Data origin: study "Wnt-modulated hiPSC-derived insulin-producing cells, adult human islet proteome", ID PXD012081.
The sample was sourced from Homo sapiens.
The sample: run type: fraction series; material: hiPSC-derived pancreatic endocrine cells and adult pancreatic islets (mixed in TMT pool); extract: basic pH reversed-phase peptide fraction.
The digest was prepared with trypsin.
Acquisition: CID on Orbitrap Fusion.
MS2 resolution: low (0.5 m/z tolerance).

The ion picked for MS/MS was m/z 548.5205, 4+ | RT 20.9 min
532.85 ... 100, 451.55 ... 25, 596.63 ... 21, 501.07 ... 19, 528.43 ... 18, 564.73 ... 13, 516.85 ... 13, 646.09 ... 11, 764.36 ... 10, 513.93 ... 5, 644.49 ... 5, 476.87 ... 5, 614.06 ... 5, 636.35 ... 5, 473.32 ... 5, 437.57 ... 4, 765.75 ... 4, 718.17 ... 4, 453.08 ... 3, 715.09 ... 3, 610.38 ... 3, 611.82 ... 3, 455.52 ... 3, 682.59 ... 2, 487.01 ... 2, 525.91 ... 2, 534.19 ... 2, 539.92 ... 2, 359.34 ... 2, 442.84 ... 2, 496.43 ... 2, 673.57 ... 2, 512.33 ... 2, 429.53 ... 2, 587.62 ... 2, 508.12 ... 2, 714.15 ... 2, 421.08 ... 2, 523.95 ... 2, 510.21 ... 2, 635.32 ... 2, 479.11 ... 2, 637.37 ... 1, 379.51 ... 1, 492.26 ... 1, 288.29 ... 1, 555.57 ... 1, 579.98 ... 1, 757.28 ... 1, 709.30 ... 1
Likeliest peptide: [+229.1629]-SGVYQHVTGEM[+15.9949]M[+15.9949]GGHAIR [99%]
PTMs: a TMT 6/10/11-plex tag on the N-terminus, oxidation on M11 and oxidation on M12
Theoretical neutral mass: 2190.0513 Da
Precursor mass error: +0.7 ppm
Explained intensity: 33%
Bonds covered: 9 of 17
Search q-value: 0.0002
Source protein: Cathepsin B (CTSB, P07858)
Protein's organism: Homo sapiens
Neutral mass: 2190.053 Da
Stretches of unproven order: S1-V3, T8-E10, A16-R18
Assignments:
532.85 ... 100 <?>, 451.55 ... 25 <b6²⁺>, 596.63 ... 21 <y11²⁺>, 501.07 ... 19 <b7²⁺>, 528.43 ... 18 <?>, 564.73 ... 13 <?>, 516.85 ... 13 <?>, 646.09 ... 11 <y12²⁺>, 764.36 ... 10 <b5>, 513.93 ... 5 <?>, 644.49 ... 5 <b10²⁺>, 476.87 ... 5 <?>, 614.06 ... 5 <?>, 636.35 ... 5 <b4>, 473.32 ... 5 <b3>, 437.57 ... 4 <?>, 765.75 ... 4 <?>, 718.17 ... 4 <?>, 453.08 ... 3 <?>, 715.09 ... 3 <?>, 610.38 ... 3 <y6>, 611.82 ... 3 <?>, 455.52 ... 3 <?>, 682.59 ... 2 <?>, 487.01 ... 2 <?>, 525.91 ... 2 <?>, 534.19 ... 2 <?>, 539.92 ... 2 <?>, 359.34 ... 2 <y3>, 442.84 ... 2 <?>, 496.43 ... 2 <y4>, 673.57 ... 2 <?>, 512.33 ... 2 <?>, 429.53 ... 2 <?>, 587.62 ... 2 <?>, 508.12 ... 2 <?>, 714.15 ... 2 <?>, 421.08 ... 2 <?>, 523.95 ... 2 <?>, 510.21 ... 2 <?>, 635.32 ... 2 <?>, 479.11 ... 2 <?>, 637.37 ... 1 <b4+i>, 379.51 ... 1 <?>, 492.26 ... 1 <?>, 288.29 ... 1 <?>, 555.57 ... 1 <?>, 579.98 ... 1 <?>, 757.28 ... 1 <?>, 709.30 ... 1 <?>